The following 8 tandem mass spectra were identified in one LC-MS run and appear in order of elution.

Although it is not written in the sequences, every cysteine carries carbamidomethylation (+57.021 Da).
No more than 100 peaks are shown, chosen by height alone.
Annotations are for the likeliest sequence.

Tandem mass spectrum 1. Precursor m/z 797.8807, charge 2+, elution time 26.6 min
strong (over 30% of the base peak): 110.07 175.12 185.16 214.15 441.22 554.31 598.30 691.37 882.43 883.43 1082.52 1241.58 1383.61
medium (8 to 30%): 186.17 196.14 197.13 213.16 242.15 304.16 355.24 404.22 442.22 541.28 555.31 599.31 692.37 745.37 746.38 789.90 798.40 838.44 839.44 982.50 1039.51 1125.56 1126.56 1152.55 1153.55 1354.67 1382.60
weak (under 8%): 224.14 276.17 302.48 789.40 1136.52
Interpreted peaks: 175.12 y1, 304.16 y2, 441.22 y3, 554.31 y4, 691.37 y5, 838.44 y6, 1152.55 y9, 1382.60 y11, 213.16 b2, 185.16 a2, 110.07 imm H, 186.17 a2 isotope, 442.22 y3 isotope, 555.31 y4 isotope, 692.37 y5 isotope, 839.44 y6 isotope, 1153.55 y9 isotope
Best match: LVDDANEFHLHER 0.99
Formula: C69H103N21O23
Share of listed intensity explained: 44%
Likely co-fragmented peptide: QLLDSGVHFGHQTR [z=2] - 242.15 b2, 276.17 y2, 355.24 b3, 404.22 y3, 541.28 y4, 598.30 y5, 745.37 y6, 882.43 y7, 1125.56 y10

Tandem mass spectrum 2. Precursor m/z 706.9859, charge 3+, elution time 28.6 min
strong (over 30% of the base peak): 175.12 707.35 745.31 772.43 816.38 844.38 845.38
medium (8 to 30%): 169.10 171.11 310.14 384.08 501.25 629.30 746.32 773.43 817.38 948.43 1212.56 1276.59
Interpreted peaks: 175.12 y1, 501.25 y3, 629.30 y4, 948.43 y7, 745.31 b7, 844.38 b8, 746.32 b7 isotope, 845.38 b8 isotope
Best match: TRADDEGVPTETM(ox)AQYYR 0.90
Formula: C88H135N25O34S
Share of listed intensity explained: 47%

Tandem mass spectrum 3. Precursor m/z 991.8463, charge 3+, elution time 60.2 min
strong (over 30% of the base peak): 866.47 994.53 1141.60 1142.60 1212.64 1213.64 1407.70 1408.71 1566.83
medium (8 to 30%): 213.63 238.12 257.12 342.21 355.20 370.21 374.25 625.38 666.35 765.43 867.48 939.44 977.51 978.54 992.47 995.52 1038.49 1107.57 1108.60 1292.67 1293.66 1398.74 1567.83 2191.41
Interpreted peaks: 374.25 y3, 666.35 y5, 765.43 y6, 866.47 y7, 994.53 y8, 1141.60 y9, 1212.64 y10, 1398.74 y12, 1566.83 y14, 257.12 b4, 370.21 b5, 625.38 b7, 978.54 b10, 1107.57 b11, 1292.67 b13, 1407.70 b14, 977.51 y8-NH3, 342.21 a5, 355.20 PASV internal, 1142.60 y9 isotope, 1213.64 y10 isotope, 1408.71 b14 isotope, 1567.83 y14 isotope
Best match: GGAAIVRPQQEGQDPASVAFQTVEYAKR 0.99
Formula: C129H205N39O42
Share of listed intensity explained: 85%

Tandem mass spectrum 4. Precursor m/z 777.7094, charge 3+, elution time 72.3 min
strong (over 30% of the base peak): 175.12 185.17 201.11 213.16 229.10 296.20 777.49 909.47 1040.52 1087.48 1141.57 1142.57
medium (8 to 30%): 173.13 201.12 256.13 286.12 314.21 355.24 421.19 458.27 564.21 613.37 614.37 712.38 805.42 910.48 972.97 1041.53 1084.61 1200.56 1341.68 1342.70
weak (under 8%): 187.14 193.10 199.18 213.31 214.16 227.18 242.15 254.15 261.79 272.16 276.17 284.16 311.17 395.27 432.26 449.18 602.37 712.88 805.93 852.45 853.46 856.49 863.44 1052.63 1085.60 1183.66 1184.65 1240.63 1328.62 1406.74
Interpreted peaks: 175.12 y1, 613.37 y5, 712.38 y12^2, 805.42 y13^2, 972.97 y16^2, 256.13 b3, 712.88 y12^2 isotope, 805.93 y13^2 isotope
Best match: SAPMGYDWPEGIEERPVLER 0.90
Formula: C103H155N27O33S
Share of listed intensity explained: 11%
Likely co-fragmented peptide: VATVVVEELGVPVSR [z=2] - 272.16 b3, 458.27 y4, 614.37 y6, 856.49 y8, 1183.66 y11

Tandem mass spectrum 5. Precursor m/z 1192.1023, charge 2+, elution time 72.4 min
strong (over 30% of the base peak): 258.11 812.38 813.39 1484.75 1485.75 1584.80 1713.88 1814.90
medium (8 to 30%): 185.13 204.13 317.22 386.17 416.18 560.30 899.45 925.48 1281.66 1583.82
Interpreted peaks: 204.13 y2, 317.22 y3, 560.30 y5, 812.38 y7, 925.48 y8, 1484.75 y13, 1583.82 y14, 185.13 b2, 899.45 b9, 258.11 EQ internal, 386.17 AGEQ internal, 416.18 GEQT internal, 813.39 y7 isotope, 1485.75 y13 isotope
Best match: ALAGEQTEVGFQNLIHDDQIGK 0.90
Formula: C103H163N29O36
Share of listed intensity explained: 77%

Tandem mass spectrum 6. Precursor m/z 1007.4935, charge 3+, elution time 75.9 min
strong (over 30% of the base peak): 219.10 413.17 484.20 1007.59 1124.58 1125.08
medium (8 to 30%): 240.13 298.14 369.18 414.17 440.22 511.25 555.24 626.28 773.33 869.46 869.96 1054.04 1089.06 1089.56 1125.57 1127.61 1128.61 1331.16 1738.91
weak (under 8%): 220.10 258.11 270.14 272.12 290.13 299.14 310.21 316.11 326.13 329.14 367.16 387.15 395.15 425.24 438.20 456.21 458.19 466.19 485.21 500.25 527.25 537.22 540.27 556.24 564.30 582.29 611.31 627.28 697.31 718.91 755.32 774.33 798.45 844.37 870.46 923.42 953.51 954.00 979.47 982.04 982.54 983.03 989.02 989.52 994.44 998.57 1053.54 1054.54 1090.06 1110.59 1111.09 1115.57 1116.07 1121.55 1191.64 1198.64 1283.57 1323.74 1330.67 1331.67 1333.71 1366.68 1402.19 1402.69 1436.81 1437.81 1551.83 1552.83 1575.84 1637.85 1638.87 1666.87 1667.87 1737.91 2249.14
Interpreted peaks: 219.10 y2, 290.13 y3, 773.33 y8, 844.37 y9, 1283.57 y14, 500.25 b4, 798.45 b7, 998.57 b9, 1127.61 b10, 564.30 b10^2, 1323.74 b12, 1436.81 b13, 718.91 b13^2, 1551.83 b14, 1666.87 b15, 1737.91 b16, 869.46 b16^2, 953.51 b18^2, 989.02 b19^2, 1053.54 b20^2, 1089.06 b21^2, 1124.58 b22^2, 1330.67 b26^2, 272.12 y3-H2O, 458.19 y5-H2O, 755.32 y8-H2O, 1110.59 b10-NH3, 1115.57 b22-H2O^2, 1638.87 a15, 240.13 APA internal, 258.11 DAA internal, 298.14 PAE internal, 310.21 PVL internal, 316.11 AED internal, 329.14 DAAA internal, 369.18 PAAE internal, 413.17 PAED internal, 425.24 PVLD internal, 440.22 PAAEA internal, 484.20 PAEDA internal, 511.25 PAAEAA internal, 540.27 PVLDD internal, 555.24 PAEDAA internal, 611.31 PVLDDA internal, 220.10 y2 isotope, 299.14 PAE internal isotope, 414.17 PAED internal isotope, 485.21 PAEDA internal isotope, 556.24 PAEDAA internal isotope, 774.33 y8 isotope, 869.96 b16^2 isotope, 870.46 b16^2 2nd isotope, 954.00 b18^2 isotope, 989.52 b19^2 isotope, 1054.04 b20^2 isotope, 1054.54 b20^2 2nd isotope, 1089.56 b21^2 isotope, 1090.06 b21^2 2nd isotope, 1116.07 b22-H2O^2 isotope, 1125.08 b22^2 isotope, 1128.61 b10 isotope, 1331.16 b26^2 isotope, 1331.67 b26^2 2nd isotope, 1437.81 b13 isotope, 1552.83 b14 isotope, 1667.87 b15 isotope, 1738.91 b16 isotope
Best match: IDDRGKLSLEPVLDDAPAAEAAPAEDAAAE 0.99
Formula: C128H206N34O50
Share of listed intensity explained: 72%

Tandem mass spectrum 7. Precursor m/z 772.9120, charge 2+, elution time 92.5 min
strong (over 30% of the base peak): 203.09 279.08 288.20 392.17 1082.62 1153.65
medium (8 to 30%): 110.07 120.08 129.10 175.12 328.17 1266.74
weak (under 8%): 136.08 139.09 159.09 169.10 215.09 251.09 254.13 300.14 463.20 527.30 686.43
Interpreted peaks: 175.12 y1, 288.20 y2, 686.43 y6, 1082.62 y10, 1153.65 y11, 1266.74 y12, 279.08 b2, 392.17 b3, 463.20 b4, 215.09 b2-CH4SO, 328.17 b3-CH4SO, 251.09 a2, 169.10 AP internal
Best match: M(ox)MIAPAVELGLDLR 0.90
Formula: C67H117N17O20S2
Share of listed intensity explained: 73%

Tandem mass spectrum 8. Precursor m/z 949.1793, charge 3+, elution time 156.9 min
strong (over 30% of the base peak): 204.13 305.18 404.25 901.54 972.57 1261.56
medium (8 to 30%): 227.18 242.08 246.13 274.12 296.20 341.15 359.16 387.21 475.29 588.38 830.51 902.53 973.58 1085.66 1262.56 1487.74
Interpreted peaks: 204.13 y2, 305.18 y3, 404.25 y4, 475.29 y5, 588.38 y6, 830.51 y8, 901.54 y9, 972.57 y10, 1085.66 y11, 359.16 b4, 1261.56 b12, 1487.74 b14, 242.08 b3-H2O, 341.15 b4-H2O, 227.18 IL internal, 246.13 LC-CO internal, 274.12 LC internal, 387.21 LLC internal, 973.58 y10 isotope, 1262.56 b12 isotope
Best match: DGSVWSTDKDGILLCLLAAEIIAVTGK 0.90
Formula: C126H209N31O41S
Share of listed intensity explained: 95%

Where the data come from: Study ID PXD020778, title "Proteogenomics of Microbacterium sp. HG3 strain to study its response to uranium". Organism: Microbacterium sp. Recorded for this sample: strain: HG3. The enzyme used for digestion was trypsin. Instrument = Q Exactive HF.